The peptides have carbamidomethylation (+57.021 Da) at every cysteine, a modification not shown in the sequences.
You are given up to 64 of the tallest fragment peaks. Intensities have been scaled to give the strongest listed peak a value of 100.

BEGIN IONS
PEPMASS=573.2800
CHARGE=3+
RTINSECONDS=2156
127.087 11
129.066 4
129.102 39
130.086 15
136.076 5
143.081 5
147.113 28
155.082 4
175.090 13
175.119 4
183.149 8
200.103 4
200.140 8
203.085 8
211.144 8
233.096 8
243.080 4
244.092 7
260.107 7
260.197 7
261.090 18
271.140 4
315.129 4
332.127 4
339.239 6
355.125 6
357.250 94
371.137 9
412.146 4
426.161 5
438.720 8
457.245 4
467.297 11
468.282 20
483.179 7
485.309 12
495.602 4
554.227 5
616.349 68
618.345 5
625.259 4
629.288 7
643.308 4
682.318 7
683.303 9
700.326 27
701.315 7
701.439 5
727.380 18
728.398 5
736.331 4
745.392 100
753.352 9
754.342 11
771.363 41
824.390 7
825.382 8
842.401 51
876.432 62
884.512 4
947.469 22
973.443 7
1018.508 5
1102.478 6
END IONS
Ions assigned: 129.066 = GA internal | 129.102 = y1-H2O | 130.086 = y1-NH3 | 143.081 = AA internal | 147.113 = y1 | 175.090 = AM-CO internal | 183.149 = PL-CO internal | 200.103 = GAA internal | 200.140 = b2 | 203.085 = AM internal | 211.144 = PL internal | 233.096 = ME-CO internal | 243.080 = ME-H2O internal | 244.092 = DGA internal | 260.107 = MQ internal | 260.197 = y2 | 261.090 = ME internal | 271.140 = GAAA internal | 315.129 = DGAA internal | 332.127 = AME internal | 339.239 = y3-H2O | 357.250 = y3 | 438.720 = y7^2 | 457.245 = b4 | 467.297 = y4-H2O | 468.282 = y4-NH3 | 485.309 = y4 | 616.349 = y5 | 629.288 = b6 | 682.318 = b7-H2O | 683.303 = b7-NH3 | 700.326 = b7 | 727.380 = y6-H2O | 745.392 = y6 | 753.352 = b8-H2O | 754.342 = b8-NH3 | 771.363 = b8 | 824.390 = b9-H2O | 842.401 = b9 | 876.432 = y7 | 947.469 = y8 | 973.443 = b10 | 1018.508 = y9 | 1102.478 = b11
First choice: AKQQ(deam)DGAAAMEMQPLK (0.60) / AKQ(deam)QDGAAAMEMQPLK (0.40)
The site of the modification is ambiguous.
Organism: Homo sapiens | Measured neutral mass: 1716.818 Da

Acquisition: Origin (species): Homo sapiens. Proteins were proteolysed with trypsin. Fragmentation = HCD.